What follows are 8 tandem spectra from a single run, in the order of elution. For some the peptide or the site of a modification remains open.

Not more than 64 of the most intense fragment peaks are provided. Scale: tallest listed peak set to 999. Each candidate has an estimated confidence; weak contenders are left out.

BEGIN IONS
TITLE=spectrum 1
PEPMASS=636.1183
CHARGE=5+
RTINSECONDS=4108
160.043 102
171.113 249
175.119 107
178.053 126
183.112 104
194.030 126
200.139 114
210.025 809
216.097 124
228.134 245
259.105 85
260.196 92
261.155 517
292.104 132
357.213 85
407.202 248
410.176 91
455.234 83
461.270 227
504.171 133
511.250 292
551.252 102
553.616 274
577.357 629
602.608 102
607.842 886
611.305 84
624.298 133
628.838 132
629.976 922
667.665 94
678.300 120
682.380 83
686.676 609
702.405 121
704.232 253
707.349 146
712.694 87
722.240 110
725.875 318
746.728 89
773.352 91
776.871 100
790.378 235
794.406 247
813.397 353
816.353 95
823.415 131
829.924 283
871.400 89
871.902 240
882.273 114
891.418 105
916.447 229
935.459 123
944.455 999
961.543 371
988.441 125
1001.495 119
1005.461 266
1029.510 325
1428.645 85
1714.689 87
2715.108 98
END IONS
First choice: VGISGNFDTNIGIGGDAHIRPGYC(cam)KDTVNK at M+1
Est. probability: 90%
Backbone bonds with an ion: 12 of 29 | Residues whose order the peaks leave open: V1-S4, G5-D8, G14-D16, I19-D26, T27-V28, N29-K30
Explained peaks: 171.113: int GI, 200.139: int NI-CO, 216.097: int TN, 228.134: int NI, 259.105: int SGN, 261.155: y2, 357.213: b4, 461.270: y4, 511.250: b6-NH3, 553.616: y14 3+, 629.976: y17 3+, 667.665: y18 3+, 686.676: y19 3+, 725.875: y12 2+, 773.352: b8-NH3, 790.378: b8, 794.406: y13 2+, 829.924: y14 2+, 891.418: b9, 935.459: y17-H2O 2+, 944.455: y17 2+, 988.441: b10-NH3, 1005.461: b10, 1029.510: y19 2+

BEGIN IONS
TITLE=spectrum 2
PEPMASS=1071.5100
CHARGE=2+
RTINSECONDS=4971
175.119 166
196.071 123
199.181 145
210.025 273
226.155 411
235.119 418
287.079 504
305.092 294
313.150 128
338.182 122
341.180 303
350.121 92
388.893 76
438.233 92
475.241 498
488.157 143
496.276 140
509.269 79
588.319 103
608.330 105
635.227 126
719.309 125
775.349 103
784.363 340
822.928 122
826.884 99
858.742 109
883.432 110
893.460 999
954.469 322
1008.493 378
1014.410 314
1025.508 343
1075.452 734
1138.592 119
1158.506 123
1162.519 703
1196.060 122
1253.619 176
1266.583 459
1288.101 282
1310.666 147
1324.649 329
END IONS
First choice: ILFNSDGQGSNN(deam)GFTIHYR at M+1
Est. probability: 85%
Backbone bonds with an ion: 7 of 18 | Residues whose order the peaks leave open: I1-Q8, G9-N11, G13-T15
Explained peaks: 175.119: y1, 199.181: a2, 338.182: y2, 475.241: y3, 588.319: y4, 893.460: y7, 1008.493: y8, 1266.583: y11

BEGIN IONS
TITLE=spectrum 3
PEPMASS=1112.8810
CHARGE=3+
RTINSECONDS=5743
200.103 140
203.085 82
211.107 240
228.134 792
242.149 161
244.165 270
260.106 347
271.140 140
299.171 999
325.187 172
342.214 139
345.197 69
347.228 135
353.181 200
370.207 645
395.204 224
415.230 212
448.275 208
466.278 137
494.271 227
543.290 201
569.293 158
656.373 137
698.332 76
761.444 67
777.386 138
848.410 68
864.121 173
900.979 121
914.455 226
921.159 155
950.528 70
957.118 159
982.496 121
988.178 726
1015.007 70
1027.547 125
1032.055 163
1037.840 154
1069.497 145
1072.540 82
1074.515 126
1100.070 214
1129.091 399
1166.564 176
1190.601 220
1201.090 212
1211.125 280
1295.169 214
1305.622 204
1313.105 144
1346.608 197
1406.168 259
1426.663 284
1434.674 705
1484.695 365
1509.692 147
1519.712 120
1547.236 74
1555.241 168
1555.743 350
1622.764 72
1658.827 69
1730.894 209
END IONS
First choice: VQAAVGPMTESLGQGQGQAAKDYIEELQGNPK with a sodium ion in place of a proton (+21.982 Da) (unlocalised)
Est. probability: 40%
Explained peaks: 200.103: int QA, 211.107: b2-NH3, 228.134: b2, 242.149: int LQ, 244.165: y2, 271.140: int QAA, 299.171: b3, 325.187: int AVGP, 342.214: a4, 353.181: b4-NH3, 370.207: b4, 415.230: y4, 543.290: y5, 656.373: y6, 914.455: y8, 1027.547: y9, 1190.601: y10, 1305.622: y11, 1406.168: y26 2+, 1434.674: y27 2+, 1519.712: y29 2+, 1547.236: b30 2+, 1555.241: y30 2+, 1555.743: y30 2+ isotope

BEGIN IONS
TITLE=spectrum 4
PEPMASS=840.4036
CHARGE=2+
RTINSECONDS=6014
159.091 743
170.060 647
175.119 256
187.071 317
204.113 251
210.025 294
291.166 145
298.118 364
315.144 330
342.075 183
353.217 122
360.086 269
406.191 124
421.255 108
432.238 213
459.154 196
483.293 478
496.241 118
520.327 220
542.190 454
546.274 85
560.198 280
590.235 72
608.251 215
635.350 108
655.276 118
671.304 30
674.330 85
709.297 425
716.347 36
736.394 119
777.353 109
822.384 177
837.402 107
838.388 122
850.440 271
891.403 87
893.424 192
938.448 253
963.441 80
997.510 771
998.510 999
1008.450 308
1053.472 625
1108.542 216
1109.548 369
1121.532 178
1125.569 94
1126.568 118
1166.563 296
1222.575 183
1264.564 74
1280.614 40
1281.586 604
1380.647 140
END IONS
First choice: EGLVDIN(deam)TYQNWAR
Est. probability: 99%
Backbone bonds with an ion: 11 of 13 | Residues whose order the peaks leave open: E1-G2, W12-A13
Explained peaks: 159.091: immonium W, 175.119: y1, 187.071: b2, 432.238: y3, 496.241: b5-H2O, 546.274: y4, 674.330: y5, 837.402: y6, 938.448: y7, 1053.472: y8, 1166.563: y9, 1264.564: y10-NH3, 1281.586: y10, 1380.647: y11

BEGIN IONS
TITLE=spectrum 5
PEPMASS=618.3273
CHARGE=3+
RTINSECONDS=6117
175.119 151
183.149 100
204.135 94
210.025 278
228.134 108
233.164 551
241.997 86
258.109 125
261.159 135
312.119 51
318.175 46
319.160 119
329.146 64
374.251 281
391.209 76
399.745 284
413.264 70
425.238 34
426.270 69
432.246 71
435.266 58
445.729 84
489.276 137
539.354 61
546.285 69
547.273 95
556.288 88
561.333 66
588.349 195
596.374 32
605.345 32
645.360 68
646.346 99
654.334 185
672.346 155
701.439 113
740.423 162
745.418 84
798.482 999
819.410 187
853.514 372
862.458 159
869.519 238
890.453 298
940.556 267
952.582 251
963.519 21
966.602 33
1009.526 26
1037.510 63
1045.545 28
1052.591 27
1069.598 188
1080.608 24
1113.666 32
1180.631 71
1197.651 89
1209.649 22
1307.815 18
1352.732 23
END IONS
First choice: RSFPPSFAFAVVDIN(deam)GK
Est. probability: 98%
Backbone bonds with an ion: 11 of 16 | Residues whose order the peaks leave open: R1-F3, P4-S6, G16-K17
Explained peaks: 204.135: y2, 319.160: y3, 391.209: b3, 432.246: y4, 445.729: b8 2+, 547.273: y5, 646.346: y6, 654.334: b6-H2O, 672.346: b6, 745.418: y7, 819.410: b7, 862.458: a8, 890.453: b8, 963.519: y9, 1009.526: a9, 1037.510: b9

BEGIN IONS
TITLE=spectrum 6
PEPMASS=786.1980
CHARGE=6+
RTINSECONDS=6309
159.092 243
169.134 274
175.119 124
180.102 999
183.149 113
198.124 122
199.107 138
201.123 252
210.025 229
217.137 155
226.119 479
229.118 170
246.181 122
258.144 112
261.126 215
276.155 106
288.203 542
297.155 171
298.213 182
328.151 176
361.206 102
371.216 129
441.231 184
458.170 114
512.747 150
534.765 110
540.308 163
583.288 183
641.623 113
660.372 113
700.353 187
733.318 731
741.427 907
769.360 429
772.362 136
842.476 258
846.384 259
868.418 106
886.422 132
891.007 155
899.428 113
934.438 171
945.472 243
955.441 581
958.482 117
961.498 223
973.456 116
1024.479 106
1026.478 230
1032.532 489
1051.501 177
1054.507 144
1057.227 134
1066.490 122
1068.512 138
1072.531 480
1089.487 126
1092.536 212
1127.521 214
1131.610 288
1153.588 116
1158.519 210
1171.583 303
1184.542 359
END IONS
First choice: IM(ox)PQASFDQLHMVSETVHDVLHAC(cam)C(cam)KDEQGHFVLPC(cam)AEEK at M+3
Est. probability: 50%
Other possibilities: IMPQASFDQLHM(ox)VSETVHDVLHAC(cam)C(cam)KDEQGHFVLPC(cam)AEEK at M+3 [5%]
Too few site-determining ions to place the modification firmly.
Explained peaks (first sequence): 258.144: y2-H2O, 261.126: b2, 276.155: y2, 733.318: y6, 772.362: y13 2+, 868.418: b23 3+, 945.472: y8, 1092.536: y9

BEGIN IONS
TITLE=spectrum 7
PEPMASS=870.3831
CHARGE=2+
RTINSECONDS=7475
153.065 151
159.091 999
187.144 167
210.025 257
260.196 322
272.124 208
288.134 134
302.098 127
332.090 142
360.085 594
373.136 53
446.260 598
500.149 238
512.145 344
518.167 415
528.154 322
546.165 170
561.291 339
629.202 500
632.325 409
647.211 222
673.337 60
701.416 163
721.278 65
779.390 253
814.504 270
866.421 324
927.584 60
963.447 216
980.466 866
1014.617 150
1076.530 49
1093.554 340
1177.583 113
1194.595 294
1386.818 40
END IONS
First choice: C(pyrocam)DTWTINSFADGEIK
Est. probability: 70%
Explained peaks: 159.091: immonium W, 260.196: y2, 288.134: int TW, 302.098: int DGE, 332.090: a3, 360.085: b3, 373.136: int ADGE, 446.260: y4, 518.167: a4, 528.154: b4-H2O, 546.165: b4, 561.291: y5, 629.202: b5-H2O, 632.325: y6, 647.211: b5, 779.390: y7, 866.421: y8, 963.447: y9-NH3, 980.466: y9, 1076.530: y10-NH3, 1093.554: y10, 1177.583: y11-NH3, 1194.595: y11

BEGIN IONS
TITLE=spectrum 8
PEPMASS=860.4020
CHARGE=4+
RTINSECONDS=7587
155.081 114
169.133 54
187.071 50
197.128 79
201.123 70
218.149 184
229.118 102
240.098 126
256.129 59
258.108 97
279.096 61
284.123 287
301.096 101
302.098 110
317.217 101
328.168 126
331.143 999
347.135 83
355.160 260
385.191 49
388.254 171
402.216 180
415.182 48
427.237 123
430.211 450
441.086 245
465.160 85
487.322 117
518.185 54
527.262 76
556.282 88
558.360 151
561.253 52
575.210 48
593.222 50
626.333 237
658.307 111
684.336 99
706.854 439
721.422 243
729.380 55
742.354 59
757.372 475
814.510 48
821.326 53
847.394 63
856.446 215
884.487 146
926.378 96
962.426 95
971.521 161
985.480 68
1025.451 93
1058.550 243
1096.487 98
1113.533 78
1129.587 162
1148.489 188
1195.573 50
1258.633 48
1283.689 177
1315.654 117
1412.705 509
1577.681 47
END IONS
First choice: C(cam)GLVPVMVEQYDADLC(cam)SAP(ox)GEASSYYAVAVAK at M+2
Est. probability: 90%
Other possibilities: C(cam)GLVPVM(ox)VEQYDADLC(cam)SAPGEASSYYAVAVAK at M+2 [5%]
Too few site-determining ions to place the modification firmly.
Backbone bonds with an ion: 21 of 31 | Residues whose order the peaks leave open: C1-L3, Y11-D14, L15-P19, A31-K32
Explained peaks (first sequence): 169.133: int VP-CO, 187.071: int DA, 197.128: int VP, 201.123: y2-NH3, 218.149: y2, 229.118: int VE, 240.098: int EQ-H2O, 258.108: int EQ, 279.096: int YD, 302.098: int DAD, 317.217: y3, 328.168: int PVM, 331.143: b3, 388.254: y4, 402.216: a4, 415.182: int DADL, 427.237: int VPVM, 430.211: b4, 465.160: int YDAD, 487.322: y5, 527.262: b5, 556.282: int PVMVE, 558.360: y6, 626.333: b6, 684.336: int PVMVEQ, 721.422: y7, 729.380: a7, 757.372: b7, 856.446: b8, 884.487: y8, 971.521: y9, 985.480: b9, 1058.550: y10, 1113.533: b10, 1129.587: y11, 1258.633: y12, 1315.654: y13, 1577.681: b14

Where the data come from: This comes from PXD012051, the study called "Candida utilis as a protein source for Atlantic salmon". The sample was prepared from Salmo salar. Sample conditions: material: blood plasma. Digestion was done with trypsin. Run on Q Exactive.